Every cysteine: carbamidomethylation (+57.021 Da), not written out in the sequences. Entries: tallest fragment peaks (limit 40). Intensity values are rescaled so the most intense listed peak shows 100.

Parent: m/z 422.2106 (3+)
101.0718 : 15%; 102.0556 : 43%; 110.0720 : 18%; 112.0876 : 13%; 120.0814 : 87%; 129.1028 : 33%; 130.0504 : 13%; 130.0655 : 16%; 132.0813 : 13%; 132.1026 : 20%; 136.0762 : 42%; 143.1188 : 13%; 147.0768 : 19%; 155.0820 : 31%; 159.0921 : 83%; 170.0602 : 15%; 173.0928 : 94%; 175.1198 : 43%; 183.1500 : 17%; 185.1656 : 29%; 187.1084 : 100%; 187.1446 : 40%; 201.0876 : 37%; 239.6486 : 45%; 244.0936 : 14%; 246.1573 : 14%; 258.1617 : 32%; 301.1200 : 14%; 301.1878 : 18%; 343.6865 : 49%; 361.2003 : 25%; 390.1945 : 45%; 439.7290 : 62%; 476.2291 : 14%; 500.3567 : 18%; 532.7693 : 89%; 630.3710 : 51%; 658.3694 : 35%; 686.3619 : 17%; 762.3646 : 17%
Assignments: y(1) +R = 175.1198, y(3)++ +FR = 239.6486, y(6)++ +GED = 390.1945, y(7)++ +V = 439.7290, y(8)++ +W = 532.7693, b(2) +AE = 201.0876, a(2) = 173.0928, imm. E = 102.0556, imm. R-NH3 = 112.0876, imm. F = 120.0814, imm. W = 159.0921
Top hit: AEWVGEDFRR - 0.99
PTMs: none
Molecular formula: C56H81N17O17
Calculated mass: 1263.5996 Da
Explained intensity: 46%
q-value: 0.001
Protein: Aerolysin-like C-terminal domain-containing protein (NEMVEDRAFT_v1g244996, A7SFW2)
Organism: Nematostella vectensis
Precursor neutral mass: 1263.610 Da
Stretches of unproven order: A1-E2, G5-D7, F8-R9

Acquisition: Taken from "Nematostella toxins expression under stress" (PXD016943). The sample originates from Nematostella vectensis. Recorded for this sample: material: whole polyps (3 females pooled); strain: North Carolina population; treatment: control (20 °C, normal conditions). The digesting enzyme was trypsin. Measured on Q Exactive (HCD).